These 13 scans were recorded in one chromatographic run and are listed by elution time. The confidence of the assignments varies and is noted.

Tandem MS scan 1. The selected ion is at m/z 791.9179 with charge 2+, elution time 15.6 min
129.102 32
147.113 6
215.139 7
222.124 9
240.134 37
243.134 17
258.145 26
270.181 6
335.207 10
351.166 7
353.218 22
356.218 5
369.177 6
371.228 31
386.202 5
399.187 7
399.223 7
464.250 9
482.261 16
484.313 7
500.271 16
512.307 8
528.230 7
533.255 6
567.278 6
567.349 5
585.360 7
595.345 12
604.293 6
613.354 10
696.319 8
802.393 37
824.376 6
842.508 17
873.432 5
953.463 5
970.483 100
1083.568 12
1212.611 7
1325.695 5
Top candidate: EKLEIPAPTAEEQK (0.99)
Chemical formula: C69H115N17O25
Precursor error: -2.4 ppm
Bond coverage: 9 of 13
Fragment annotation: y1-H2O 129.10; y1 147.11; internal LE-CO 215.14; b2-H2O 240.13; internal LE 243.13; b2 258.15; b3-H2O 353.22; internal LEI 356.22; b3 371.23; y3-H2O 386.20; internal PTAE 399.19; b4-H2O 482.26; internal KLEI 484.31; b4 500.27; internal PTAEE 528.23; y4 533.26; internal PAPTAE 567.28; a5 585.36; b5-H2O 595.35; y5 604.29; b5 613.35; y7 802.39; y8 873.43; y9-NH3 953.46; y9 970.48; y10 1083.57; y11 1212.61; y12 1325.70

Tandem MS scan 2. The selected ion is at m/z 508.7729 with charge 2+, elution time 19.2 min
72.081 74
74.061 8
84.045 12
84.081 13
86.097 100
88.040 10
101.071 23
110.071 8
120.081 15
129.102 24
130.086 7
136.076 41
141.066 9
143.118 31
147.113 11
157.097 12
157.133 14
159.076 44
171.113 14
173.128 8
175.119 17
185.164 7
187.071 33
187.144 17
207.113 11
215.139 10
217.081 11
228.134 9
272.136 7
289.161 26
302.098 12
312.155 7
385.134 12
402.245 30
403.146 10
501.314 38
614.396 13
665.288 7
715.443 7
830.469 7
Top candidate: DADTLVIGGR (0.99)
Chemical formula: C42H73N13O16
Precursor error: +1.4 ppm
Bond coverage: 7 of 9
Fragment annotation: imm V 72.08; imm T 74.06; imm L/I 86.10; a1 88.04; internal IG-CO 143.12; a2 159.08; internal IG 171.11; y1 175.12; b2 187.07; internal TL-CO 187.14; internal TL 215.14; internal DT 217.08; internal IGG 228.13; y3-NH3 272.14; y3 289.16; b3 302.10; b4-H2O 385.13; y4 402.25; b4 403.15; y5 501.31; y6 614.40; y7 715.44; y8 830.47

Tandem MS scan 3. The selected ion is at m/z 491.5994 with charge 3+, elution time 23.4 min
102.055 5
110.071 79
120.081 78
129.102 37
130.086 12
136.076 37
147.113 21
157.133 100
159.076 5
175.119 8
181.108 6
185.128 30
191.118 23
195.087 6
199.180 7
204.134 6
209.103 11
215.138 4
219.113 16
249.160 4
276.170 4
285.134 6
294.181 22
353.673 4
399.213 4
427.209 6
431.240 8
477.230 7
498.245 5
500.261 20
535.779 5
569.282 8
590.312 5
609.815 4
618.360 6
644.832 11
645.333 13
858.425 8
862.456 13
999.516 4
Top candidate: ALAFAHGFNIHFK (0.99)
Chemical formula: C72H101N19O15
Precursor error: +2.7 ppm
Bond coverage: 7 of 12
Fragment annotation: imm H 110.07; imm F 120.08; y1-H2O 129.10; y1-NH3 130.09; y1 147.11; a2 157.13; internal AH-CO 181.11; b2 185.13; internal AF-CO 191.12; internal HG 195.09; internal AH 209.10; internal AF 219.11; y2-H2O 276.17; internal HF 285.13; y2 294.18; internal AFAH 427.21; y3 431.24; y8(2+) 500.26; y9(2+) 535.78; b11(2+) 590.31; y11(2+) 644.83; y11(2+) M+1 645.33; y7 862.46; y8 999.52

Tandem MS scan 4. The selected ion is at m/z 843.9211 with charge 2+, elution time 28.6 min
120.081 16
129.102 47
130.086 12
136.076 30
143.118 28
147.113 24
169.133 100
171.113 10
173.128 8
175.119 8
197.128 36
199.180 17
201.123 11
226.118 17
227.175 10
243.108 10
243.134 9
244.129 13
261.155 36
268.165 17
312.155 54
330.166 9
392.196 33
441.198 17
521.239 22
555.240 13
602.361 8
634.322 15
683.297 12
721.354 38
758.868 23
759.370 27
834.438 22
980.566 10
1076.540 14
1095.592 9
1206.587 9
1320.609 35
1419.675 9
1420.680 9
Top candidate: GLPVDENQLSLEMNK (0.99)
Chemical formula: C71H119N19O26S
Precursor error: -1.1 ppm
Bond coverage: 11 of 14
Fragment annotation: y1-H2O 129.10; y1-NH3 130.09; a2 143.12; y1 147.11; internal PV-CO 169.13; b2 171.11; internal LS-CO 173.13; internal PV 197.13; internal LS 201.12; internal NQ 243.11; internal LE 243.13; y2-NH3 244.13; y2 261.16; b3 268.17; internal PVD 312.16; internal SLE 330.17; y3 392.20; internal PVDE 441.20; y4 521.24; internal PVDEN 555.24; y5 634.32; internal PVDENQ 683.30; y6 721.35; y13(2+) 758.87; y13(2+) M+1 759.37; y7 834.44; y9 1076.54; y11 1320.61; y12 1419.68; y12 M+1 1420.68

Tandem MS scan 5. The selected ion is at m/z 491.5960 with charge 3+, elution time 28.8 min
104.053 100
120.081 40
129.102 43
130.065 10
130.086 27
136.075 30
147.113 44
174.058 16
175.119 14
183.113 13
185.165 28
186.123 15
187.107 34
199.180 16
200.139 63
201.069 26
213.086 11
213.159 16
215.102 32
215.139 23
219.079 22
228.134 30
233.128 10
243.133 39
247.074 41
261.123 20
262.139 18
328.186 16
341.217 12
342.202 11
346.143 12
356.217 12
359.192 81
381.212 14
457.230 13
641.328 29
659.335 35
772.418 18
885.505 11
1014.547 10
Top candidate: MDVIELIGKDPDK (0.99)
Chemical formula: C64H109N15O22S
Precursor error: +4.7 ppm
Bond coverage: 9 of 12
Fragment annotation: imm M 104.05; y1-H2O 129.10; y1-NH3 130.09; y1 147.11; internal VI-CO 185.17; internal GK 186.12; internal DV-CO 187.11; internal DP 213.09; internal VI 213.16; internal DV 215.10; internal IE-CO 215.14; a2 219.08; internal IE 243.13; b2 247.07; y2 262.14; internal DVI 328.19; internal VIE 342.20; b3 346.14; internal IEL 356.22; y3 359.19; internal DVIE 457.23; y6-H2O 641.33; y6 659.34; y7 772.42; y8 885.51; y9 1014.55

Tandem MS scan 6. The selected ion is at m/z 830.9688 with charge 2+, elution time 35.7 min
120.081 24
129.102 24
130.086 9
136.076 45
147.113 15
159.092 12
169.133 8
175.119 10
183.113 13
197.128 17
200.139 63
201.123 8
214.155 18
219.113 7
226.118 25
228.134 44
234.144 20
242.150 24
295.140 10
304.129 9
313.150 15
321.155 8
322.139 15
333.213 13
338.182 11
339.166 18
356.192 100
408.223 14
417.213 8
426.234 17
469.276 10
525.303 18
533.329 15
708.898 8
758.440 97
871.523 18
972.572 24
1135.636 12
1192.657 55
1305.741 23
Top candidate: NLQIGYTLPQSLVSK (0.99)
Chemical formula: C75H125N19O23
Precursor error: +2.1 ppm
Bond coverage: 11 of 14
Fragment annotation: y1-H2O 129.10; y1-NH3 130.09; imm Y 136.08; y1 147.11; internal SL-H2O 183.11; a2 200.14; internal SL 201.12; internal LQ-CO 214.16; internal PQ 226.12; b2 228.13; y2 234.14; internal LQ 242.15; internal PQS-H2O 295.14; internal GYT-H2O 304.13; internal PQS 313.15; internal GYT 322.14; y3 333.21; b3-H2O 338.18; b3-NH3 339.17; b3 356.19; internal LPQS 426.23; b4 469.28; internal PQSLV 525.30; y5 533.33; y7 758.44; y8 871.52; y9 972.57; y10 1135.64; y11 1192.66; y12 1305.74

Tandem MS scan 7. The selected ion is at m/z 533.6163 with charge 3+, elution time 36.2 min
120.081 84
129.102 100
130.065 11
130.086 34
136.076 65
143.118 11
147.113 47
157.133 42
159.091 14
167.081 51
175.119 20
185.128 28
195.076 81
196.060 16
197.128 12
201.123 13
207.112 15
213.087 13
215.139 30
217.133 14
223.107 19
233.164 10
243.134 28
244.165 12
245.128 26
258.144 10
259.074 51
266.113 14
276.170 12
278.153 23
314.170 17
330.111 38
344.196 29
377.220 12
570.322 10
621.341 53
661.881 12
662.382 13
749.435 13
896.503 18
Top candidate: EM[+15.9949]AIELFKPFVMK (0.50); alternatively EM[+15.9949]ALELFKPFVMK (0.50)
Fragment annotation, taking the likeliest candidate: imm F 120.08; y1-H2O 129.10; y1-NH3 130.09; y1 147.11; b2-CH4SO 213.09; b2-H2O 259.07; y2 278.15; internal AIE 314.17; b3-H2O 330.11; internal PFV 344.20; y3 377.22; y5 621.34; y11(2+) 661.88; y11(2+) M+1 662.38; y6 749.44; y7 896.50

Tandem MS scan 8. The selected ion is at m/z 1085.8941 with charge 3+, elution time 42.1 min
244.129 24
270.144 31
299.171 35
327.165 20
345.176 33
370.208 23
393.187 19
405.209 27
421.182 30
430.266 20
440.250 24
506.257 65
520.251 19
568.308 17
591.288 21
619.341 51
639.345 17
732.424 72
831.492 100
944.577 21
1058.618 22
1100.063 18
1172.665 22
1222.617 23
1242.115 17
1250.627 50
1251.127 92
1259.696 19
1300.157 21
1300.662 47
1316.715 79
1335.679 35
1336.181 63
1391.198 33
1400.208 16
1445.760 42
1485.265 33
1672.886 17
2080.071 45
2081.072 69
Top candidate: TSVGLQAVGPEHPFYNLEGSNNIVLLTTER (0.99)
Chemical formula: C144H227N39O47
Precursor error: +1.0 ppm
Bond coverage: 17 of 29
Fragment annotation: internal SVG 244.13; b3-H2O 270.14; internal GLQ 299.17; b4-H2O 327.17; b4 345.18; internal GLQA 370.21; y3 405.21; internal GPEH 421.18; b5-H2O 440.25; y4 506.26; b6-H2O 568.31; y5 619.34; b7-H2O 639.35; y6 732.42; y7 831.49; y8 944.58; y9 1058.62; y19-H2O(2+) 1100.06; y10 1172.67; y22-NH3(2+) 1242.12; y22(2+) 1250.63; y22(2+) M+1 1251.13; y11 1259.70; y23(2+) 1300.16; y23(2+) M+1 1300.66; y12 1316.72; y24(2+) 1335.68; y24(2+) M+1 1336.18; y25-NH3(2+) 1391.20; y13 1445.76; y15 1672.89; y18 2080.07; y18 M+1 2081.07

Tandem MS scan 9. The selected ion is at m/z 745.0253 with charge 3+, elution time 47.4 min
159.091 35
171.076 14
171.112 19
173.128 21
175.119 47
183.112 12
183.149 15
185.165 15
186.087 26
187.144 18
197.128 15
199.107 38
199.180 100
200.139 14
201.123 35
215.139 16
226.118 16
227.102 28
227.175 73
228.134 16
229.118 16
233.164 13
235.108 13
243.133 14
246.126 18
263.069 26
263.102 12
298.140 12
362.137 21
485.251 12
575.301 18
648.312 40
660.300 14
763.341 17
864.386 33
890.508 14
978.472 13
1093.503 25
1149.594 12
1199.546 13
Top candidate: LIM[+15.9949]DVYKDFDITDYYFR (0.90)
Chemical formula: C105H149N21O31S
Precursor error: +4.1 ppm
Bond coverage: 6 of 16
Fragment annotation: y1 175.12; a2 199.18; b2 227.18; internal M[+15.9949]DV 362.14; y3 485.25; y4 648.31; y5 763.34; y6 864.39

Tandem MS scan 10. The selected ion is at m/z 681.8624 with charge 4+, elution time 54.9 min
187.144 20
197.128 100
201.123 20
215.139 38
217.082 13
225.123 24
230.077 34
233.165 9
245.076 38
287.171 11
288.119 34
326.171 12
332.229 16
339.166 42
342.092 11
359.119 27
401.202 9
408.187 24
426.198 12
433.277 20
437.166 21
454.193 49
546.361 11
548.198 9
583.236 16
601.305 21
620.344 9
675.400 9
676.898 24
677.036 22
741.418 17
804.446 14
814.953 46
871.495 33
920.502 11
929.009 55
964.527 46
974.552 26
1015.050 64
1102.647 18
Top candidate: [-17.0265]-QINDEITADIFEHLKGLEEITGKK (0.99)
Chemical formula: C121H194N30O41
Precursor error: +6.9 ppm
Bond coverage: 18 of 23
Fragment annotation: internal IT-CO 187.14; a2 197.13; internal IT 215.14; internal DE-CO 217.08; b2 225.12; internal ND 230.08; internal DE 245.08; internal TGK 287.17; internal TAD 288.12; y3 332.23; b3 339.17; internal NDE 359.12; internal ITAD 401.20; a4 426.20; y4 433.28; b4-NH3 437.17; b4 454.19; y5 546.36; b5 583.24; y6 675.40; y12(2+) 676.90; y18(3+) 677.04; y13(2+) 741.42; y7 804.45; y14(2+) 814.95; y15(2+) 871.50; y16-NH3(2+) 920.50; y16(2+) 929.01; y17(2+) 964.53; y9 974.55; y18(2+) 1015.05; y10 1102.65

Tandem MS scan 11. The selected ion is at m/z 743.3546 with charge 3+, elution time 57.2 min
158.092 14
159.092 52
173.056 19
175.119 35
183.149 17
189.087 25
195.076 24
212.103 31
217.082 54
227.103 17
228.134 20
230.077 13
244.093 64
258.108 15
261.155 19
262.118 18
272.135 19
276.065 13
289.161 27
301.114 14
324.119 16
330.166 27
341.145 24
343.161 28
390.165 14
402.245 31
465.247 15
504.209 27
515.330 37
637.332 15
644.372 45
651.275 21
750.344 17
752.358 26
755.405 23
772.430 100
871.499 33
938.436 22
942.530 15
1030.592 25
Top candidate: NPEYFVDC[+57.0215]FNAVQELINR (0.99)
Chemical formula: C99H146N26O31S
Precursor error: +2.3 ppm
Bond coverage: 13 of 17
Fragment annotation: y1-NH3 158.09; y1 175.12; b2-NH3 195.08; b2 212.10; internal PE 227.10; internal VQ 228.13; internal QE 258.11; internal FN 262.12; y2-NH3 272.14; internal DC[+57.0215] 276.07; y2 289.16; b3-NH3 324.12; b3 341.15; internal PEY 390.17; y3 402.25; b4 504.21; y4 515.33; y5 644.37; b5 651.28; b6 750.34; y6-NH3 755.41; y6 772.43; y7 871.50; y8 942.53

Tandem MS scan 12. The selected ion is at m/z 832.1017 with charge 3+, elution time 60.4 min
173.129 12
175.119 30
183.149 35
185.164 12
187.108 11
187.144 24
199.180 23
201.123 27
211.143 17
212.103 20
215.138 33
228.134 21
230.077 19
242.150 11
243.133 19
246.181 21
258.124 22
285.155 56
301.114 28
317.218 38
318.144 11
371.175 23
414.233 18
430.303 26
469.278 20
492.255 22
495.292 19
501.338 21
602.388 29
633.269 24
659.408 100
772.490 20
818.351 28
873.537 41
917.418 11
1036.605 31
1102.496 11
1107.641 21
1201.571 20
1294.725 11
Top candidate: GVQPIC[+57.0215]FDNAVWAYTLGTAIAVK (0.99)
Chemical formula: C115H176N28O32S
Precursor error: +4.3 ppm
Bond coverage: 15 of 22
Fragment annotation: internal PI-CO 183.15; internal TL-CO 187.14; internal PI 211.14; internal TL 215.14; internal VQ 228.13; internal DN 230.08; y2 246.18; internal WA 258.12; b3 285.16; internal DNA 301.11; y3 317.22; internal PIC[+57.0215] 371.18; y4 430.30; b5 495.29; y5 501.34; y6 602.39; internal PIC[+57.0215]FD 633.27; y7 659.41; y8 772.49; y9 873.54; b8 917.42; y10 1036.61; b10 1102.50; y11 1107.64; b11 1201.57

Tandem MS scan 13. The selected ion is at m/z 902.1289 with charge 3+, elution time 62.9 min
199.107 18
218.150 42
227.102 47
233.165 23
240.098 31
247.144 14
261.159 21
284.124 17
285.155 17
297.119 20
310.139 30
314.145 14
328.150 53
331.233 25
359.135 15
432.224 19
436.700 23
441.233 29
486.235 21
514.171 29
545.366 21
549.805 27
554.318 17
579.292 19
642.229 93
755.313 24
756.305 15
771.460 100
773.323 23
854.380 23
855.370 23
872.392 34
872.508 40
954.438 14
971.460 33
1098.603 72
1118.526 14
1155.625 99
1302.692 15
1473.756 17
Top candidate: EQGC[+57.0215]NALVVFLGNFGPETPETLIAK (0.99)
Chemical formula: C121H190N30O38S
Precursor error: +2.6 ppm
Bond coverage: 13 of 24
Fragment annotation: internal TP 199.11; y2 218.15; internal PE 227.10; internal FL-CO 233.17; b2-H2O 240.10; internal VF 247.14; internal FL 261.16; internal GPE 284.12; internal LGN 285.16; b3-H2O 297.12; internal PET-H2O 310.14; internal PET 328.15; y3 331.23; internal FLGN 432.22; internal PETL 441.23; y5 545.37; y10(2+) 549.81; internal PETLI 554.32; b6-H2O 642.23; b7-H2O 755.31; y7 771.46; b7 773.32; b8-H2O 854.38; b8-NH3 855.37; b8 872.39; y8 872.51; b9-NH3 954.44; b9 971.46; y10 1098.60; b10 1118.53; y11 1155.63; y12 1302.69; y14 1473.76

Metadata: Proteolysis was carried out with trypsin. Peptides were fragmented with HCD and the spectra were recorded on Q Exactive.